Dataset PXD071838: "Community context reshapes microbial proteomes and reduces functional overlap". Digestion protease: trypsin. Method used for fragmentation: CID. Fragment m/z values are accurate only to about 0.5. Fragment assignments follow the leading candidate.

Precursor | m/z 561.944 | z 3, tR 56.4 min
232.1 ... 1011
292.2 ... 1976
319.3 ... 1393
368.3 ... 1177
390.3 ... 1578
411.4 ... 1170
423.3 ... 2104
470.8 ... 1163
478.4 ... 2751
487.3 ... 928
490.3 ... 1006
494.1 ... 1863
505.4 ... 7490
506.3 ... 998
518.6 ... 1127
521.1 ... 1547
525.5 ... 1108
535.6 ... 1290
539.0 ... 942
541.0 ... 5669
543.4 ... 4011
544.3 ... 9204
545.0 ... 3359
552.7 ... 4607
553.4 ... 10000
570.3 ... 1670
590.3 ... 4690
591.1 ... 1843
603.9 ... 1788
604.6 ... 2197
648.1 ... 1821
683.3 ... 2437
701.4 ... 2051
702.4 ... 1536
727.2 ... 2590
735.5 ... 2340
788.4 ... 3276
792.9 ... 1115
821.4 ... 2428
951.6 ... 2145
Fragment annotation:
m/z 232.1: y2
m/z 292.2: b2
m/z 319.3: y3
m/z 368.3: y7++
m/z 390.3: y4
m/z 411.4: b7++
m/z 478.4: b4
m/z 487.3: y5-H2O
m/z 505.4: y5
m/z 506.3: y5 iso1
m/z 541.0: b9++
m/z 590.3: b10++
m/z 603.9: y11++
m/z 648.1: b11++
m/z 683.3: b12++
m/z 727.2: b13++
m/z 735.5: y7
m/z 821.4: b7
Leading candidate: KYDAPFVQMVDASGR, high
Molecular formula: C74H114N20O23S | Backbone bonds with an ion: 9 of 14 | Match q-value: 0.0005 | Protein match: Isoleucine--tRNA ligase (ileS, A0A1M6B3W7) | Protein positions: 350-364 | Species: Butyrivibrio fibrisolvens